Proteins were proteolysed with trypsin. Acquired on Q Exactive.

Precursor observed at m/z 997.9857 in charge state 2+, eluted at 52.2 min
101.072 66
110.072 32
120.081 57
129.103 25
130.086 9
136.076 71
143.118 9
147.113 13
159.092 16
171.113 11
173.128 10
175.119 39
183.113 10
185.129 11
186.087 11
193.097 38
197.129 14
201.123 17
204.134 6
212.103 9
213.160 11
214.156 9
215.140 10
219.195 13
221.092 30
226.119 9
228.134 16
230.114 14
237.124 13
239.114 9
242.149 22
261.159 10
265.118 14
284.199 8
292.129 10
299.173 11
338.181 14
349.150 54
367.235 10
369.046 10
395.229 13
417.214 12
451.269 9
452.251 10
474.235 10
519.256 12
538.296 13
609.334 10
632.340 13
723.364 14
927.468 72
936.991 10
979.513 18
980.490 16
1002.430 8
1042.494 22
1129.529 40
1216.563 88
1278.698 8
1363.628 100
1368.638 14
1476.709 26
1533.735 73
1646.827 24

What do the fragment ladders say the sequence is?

In neutral form, the 2+ precursor at m/z 997.9857 has a mass of 1993.957 Da.

Take water plus a proton (19.018) as the start and read the y series from the C-terminus:
y1 175.119: +156.101 = R
y2 338.181: +163.062 = Y
y3 451.269: +113.088 = L/I
y4 538.296: +87.027 = S
y5 609.334: +71.038 = A
y? 927.468: +318.134 = residues left unassigned
y? 1042.494: +115.026 = D
y? 1129.529: +87.035 = S
y? 1216.563: +87.034 = S
y? 1363.628: +147.065 = F
y? 1476.709: +113.081 = L/I
y? 1533.735: +57.026 = G
y? 1646.827: +113.092 = L/I
How far from the last y ion to MH+? 348.14 = residues left unassigned

Series: b; read from: N-terminus; start: a proton (1.007):
b2 221.092: +220.085 = tentatively G + Y, order unknown
b3 349.150: +128.058 = Q
b5 519.256: +170.106 = tentatively A + V, or G + L/I, order unknown
b6 632.340: +113.084 = L/I

Sequence with mass gaps: [220.085]QLGLFSSD[318.134]ASLYR. Mass does not tell L from I, so L stands for either.

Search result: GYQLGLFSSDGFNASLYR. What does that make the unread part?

220.085: GY, 220.085 by calculation
318.134: GFN, 318.133 by calculation
The whole peptide comes to 1993.953 Da, against 1993.957 measured.

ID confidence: 99%
Peak labels:
  101.07 imm. Q
  120.08 imm. F
  136.08 imm. Y
  143.12 internal LG-CO
  171.11 internal LG
  173.13 internal SL-CO
  175.12 y1
  183.11 internal SL-H2O
  186.09 internal NA
  193.10 a2
  201.12 internal SL
  214.16 internal QL-CO
  221.09 b2
  242.15 internal QL
  261.16 internal LF
  284.20 internal LGL
  292.13 internal YQ
  299.17 internal QLG
  338.18 y2
  349.15 b3
  451.27 y3
  519.26 b5
  538.30 y4
  609.33 y5
  632.34 b6
  927.47 y8
  1042.49 y9
  1129.53 y10
  1216.56 y11
  1363.63 y12
  1476.71 y13
  1533.74 y14
  1646.83 y15